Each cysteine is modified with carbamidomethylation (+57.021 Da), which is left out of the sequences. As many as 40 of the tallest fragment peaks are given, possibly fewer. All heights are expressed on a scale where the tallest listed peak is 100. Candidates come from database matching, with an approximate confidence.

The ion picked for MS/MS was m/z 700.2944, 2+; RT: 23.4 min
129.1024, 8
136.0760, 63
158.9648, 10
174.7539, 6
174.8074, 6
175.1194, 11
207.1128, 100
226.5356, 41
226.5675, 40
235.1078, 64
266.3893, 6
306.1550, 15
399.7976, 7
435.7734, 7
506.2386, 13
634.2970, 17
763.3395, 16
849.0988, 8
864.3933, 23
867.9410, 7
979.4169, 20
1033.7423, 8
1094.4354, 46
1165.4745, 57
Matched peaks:
175.1194 y(1) +R
306.1550 y(2) +M
506.2386 y(4) +AE
634.2970 y(5) +Q
763.3395 y(6) +E
864.3933 y(7) +T
979.4169 y(8) +D
1165.4745 y(10) +AD
235.1078 b(2) +AY
1094.4354 b(10)
207.1128 a(2)
136.0760 Imm-Y
Rank 1: AYADDTEQAEMR
ID confidence: 99%
PTMs: none | Elemental formula: C56H86N16O24S | Monoisotopic mass: 1398.5722 Da | Intensity explained: 74% | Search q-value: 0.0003 | Observed mass: 1398.574 Da

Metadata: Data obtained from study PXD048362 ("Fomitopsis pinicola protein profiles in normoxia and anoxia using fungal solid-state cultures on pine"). Sample source (organism): Fomitopsis pinicola. The proteins underwent trypsin digestion. Spectra from Orbitrap Exploris 480.